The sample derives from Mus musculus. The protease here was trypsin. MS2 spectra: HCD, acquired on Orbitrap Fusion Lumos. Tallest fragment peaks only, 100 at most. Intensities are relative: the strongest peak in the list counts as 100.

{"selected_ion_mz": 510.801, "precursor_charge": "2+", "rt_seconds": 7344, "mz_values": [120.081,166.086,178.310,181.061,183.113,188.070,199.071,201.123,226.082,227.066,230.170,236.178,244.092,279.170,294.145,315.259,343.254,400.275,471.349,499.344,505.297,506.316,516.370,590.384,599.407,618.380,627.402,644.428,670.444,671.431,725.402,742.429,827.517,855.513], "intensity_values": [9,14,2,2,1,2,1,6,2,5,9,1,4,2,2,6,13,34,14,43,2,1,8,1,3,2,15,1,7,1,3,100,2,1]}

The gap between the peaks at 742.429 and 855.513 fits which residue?
The gap equals 113.084 and corresponds to leucine or isoleucine (L/I), which has a residue mass of 113.084.

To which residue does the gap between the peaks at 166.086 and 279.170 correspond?
The match is leucine or isoleucine (L/I): gap 113.084, residue mass 113.084.

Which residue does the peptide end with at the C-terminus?
Phenylalanine, F.

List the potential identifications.
(+229.16)-LGVQDLF 99%

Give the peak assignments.
imm(F) at 120.08, y1 at 166.09, whole tag at 230.17, int QD at 244.09, y2 at 279.17, a1 at 315.26, b1 at 343.25, b2 at 400.28, a3 at 471.35, b3 at 499.34, a4 at 599.41, b4 at 627.40, b5-NH3 at 725.40, b5 at 742.43, a6 at 827.52, b6 at 855.51

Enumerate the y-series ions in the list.
y1 and y2.